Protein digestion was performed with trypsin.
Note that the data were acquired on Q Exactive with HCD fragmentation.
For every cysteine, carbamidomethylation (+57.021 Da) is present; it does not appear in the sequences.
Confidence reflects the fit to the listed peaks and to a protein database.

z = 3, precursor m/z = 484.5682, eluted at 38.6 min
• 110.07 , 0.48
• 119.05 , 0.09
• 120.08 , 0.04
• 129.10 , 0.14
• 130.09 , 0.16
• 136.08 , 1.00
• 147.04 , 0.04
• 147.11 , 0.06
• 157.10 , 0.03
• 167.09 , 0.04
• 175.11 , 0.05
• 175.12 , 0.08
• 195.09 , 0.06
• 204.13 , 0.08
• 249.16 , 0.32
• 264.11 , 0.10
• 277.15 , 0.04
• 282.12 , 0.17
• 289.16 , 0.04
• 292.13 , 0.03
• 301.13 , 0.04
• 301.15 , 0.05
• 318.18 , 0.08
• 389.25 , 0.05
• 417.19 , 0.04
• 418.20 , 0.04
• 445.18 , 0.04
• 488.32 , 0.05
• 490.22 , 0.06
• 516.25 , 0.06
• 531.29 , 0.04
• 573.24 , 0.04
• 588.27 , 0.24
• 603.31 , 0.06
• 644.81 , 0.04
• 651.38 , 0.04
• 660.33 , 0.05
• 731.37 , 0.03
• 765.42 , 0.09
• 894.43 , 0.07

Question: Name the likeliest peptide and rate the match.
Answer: YISGHYQLGDNGK
P(correct): 0.99
Other contenders: none

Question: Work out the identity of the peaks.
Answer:
ion	m/z
y1	147.11
y2	204.13
y3	318.18
y5	490.22
y6	603.31
y7	731.37
y8	894.43
y9++	516.25
y11++	588.27
y12++	644.81
b2	277.15
y1-H2O	129.10
y1-NH3	130.09
y3-NH3	301.15
a2	249.16
internal-GH-CO	167.09
internal-GH	195.09
internal-SGH-H2O	264.11
internal-SGH	282.12
internal-YQ	292.13
internal-HY	301.13
internal-SGHY	445.18
immonium H	110.07
immonium Y	136.08